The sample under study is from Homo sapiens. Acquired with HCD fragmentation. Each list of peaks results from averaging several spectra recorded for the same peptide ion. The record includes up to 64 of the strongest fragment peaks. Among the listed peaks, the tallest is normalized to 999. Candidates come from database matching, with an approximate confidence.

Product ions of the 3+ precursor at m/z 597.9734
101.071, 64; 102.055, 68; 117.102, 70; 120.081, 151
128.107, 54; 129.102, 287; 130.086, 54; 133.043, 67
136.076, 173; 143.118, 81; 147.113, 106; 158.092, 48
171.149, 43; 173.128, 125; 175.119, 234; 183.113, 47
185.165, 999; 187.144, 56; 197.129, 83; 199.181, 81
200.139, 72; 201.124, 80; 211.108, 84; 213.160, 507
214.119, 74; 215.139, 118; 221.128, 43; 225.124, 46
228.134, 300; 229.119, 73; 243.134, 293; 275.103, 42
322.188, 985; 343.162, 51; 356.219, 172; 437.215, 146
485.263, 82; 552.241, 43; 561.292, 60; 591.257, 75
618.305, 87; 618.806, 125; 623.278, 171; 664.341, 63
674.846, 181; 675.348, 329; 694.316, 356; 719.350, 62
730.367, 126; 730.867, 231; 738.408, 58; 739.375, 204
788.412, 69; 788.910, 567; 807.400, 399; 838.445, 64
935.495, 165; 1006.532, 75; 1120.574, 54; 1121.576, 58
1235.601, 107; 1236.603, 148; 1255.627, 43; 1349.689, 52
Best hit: MVVNIDNAKLAADDFR 99%
PTMs: none
Calculated monoisotopic mass: 1790.8985 Da
Fragment annotation: 120.08: immonium F, 158.09: y1-NH3, 175.12: y1, 322.19: y2, 343.16: int NID, 437.22: y3, 552.24: y4, 618.31: y11^2, 618.81: y11^2 M+1, 623.28: y5, 674.85: y12^2, 694.32: y6, 807.40: y7, 935.50: y8, 1006.53: y9, 1120.57: y10, 1121.58: y10 M+1, 1235.60: y11, 1236.60: y11 M+1